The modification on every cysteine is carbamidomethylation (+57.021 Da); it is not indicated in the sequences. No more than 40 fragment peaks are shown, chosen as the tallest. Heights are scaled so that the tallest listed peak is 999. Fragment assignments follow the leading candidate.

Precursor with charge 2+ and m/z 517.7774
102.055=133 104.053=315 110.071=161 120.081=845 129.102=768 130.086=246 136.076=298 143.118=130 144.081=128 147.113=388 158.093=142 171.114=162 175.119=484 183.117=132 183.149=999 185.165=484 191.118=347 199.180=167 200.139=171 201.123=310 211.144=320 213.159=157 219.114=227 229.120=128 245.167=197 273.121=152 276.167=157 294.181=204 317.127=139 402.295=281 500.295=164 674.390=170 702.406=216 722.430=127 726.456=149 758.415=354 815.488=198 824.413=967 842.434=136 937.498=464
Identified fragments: 102.055: immonium E, 120.081: immonium F, 129.102: y1-H2O, 130.086: y1-NH3, 147.113: y1, 183.149: a2, 211.144: b2, 294.181: y2, 824.413: y7, 937.498: y8
Top hit: PLSESNIFK
Posterior probability: 98%
Mods: none; Error: -4.0 ppm; Share of listed intensity explained: 46%; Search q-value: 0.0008

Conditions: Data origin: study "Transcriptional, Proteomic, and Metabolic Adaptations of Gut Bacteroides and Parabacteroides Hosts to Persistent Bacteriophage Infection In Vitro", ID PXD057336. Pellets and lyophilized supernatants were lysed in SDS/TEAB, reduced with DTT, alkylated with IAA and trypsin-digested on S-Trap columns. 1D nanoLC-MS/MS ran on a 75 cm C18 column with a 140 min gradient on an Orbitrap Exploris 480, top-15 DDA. Peptides were generated by digestion with trypsin. How were the spectra acquired? On Orbitrap Exploris 480, using HCD.